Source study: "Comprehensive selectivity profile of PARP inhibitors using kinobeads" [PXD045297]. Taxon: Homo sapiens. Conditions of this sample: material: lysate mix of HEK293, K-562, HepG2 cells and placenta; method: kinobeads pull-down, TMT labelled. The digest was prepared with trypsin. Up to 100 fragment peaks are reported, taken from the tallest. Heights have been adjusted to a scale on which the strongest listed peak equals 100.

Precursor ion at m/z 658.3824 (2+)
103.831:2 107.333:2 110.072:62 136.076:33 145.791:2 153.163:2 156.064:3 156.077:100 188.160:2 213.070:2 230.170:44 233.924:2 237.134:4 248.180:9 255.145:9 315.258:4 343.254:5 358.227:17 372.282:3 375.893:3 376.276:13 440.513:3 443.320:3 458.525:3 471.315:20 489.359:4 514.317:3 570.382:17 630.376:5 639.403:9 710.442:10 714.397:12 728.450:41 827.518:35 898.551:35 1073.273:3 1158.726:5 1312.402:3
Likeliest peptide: (+229.16)-QIVSAVAYVH - secure, 99%
PTMs: a TMT 6/10/11-plex tag on the N-terminus
Chemical formula: C58[13C]4H99N14[15N]O16
Theoretical neutral mass: 1314.7499 Da
Backbone bonds with an ion: 8 of 9
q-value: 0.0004
Source protein: Maternal embryonic leucine zipper kinase (MELK, Q14680)
Position in protein: 115-124
Organism: Homo sapiens
Neutral mass: 1314.750 Da
Specificity: one end was not made by the enzyme
Annotated peaks: y1 (156.077) | Imm-H (110.072) | tag ion (230.170) | b5 (728.450) | b7 (898.551) | b6 (827.518) | Imm-Y (136.076) | b2 (471.315) | b3 (570.382) | b1 (358.227) | b5-H2O (710.442) | b4-H2O (639.403) | y2 (255.145) | y2-H2O (237.134) | a2 (443.320)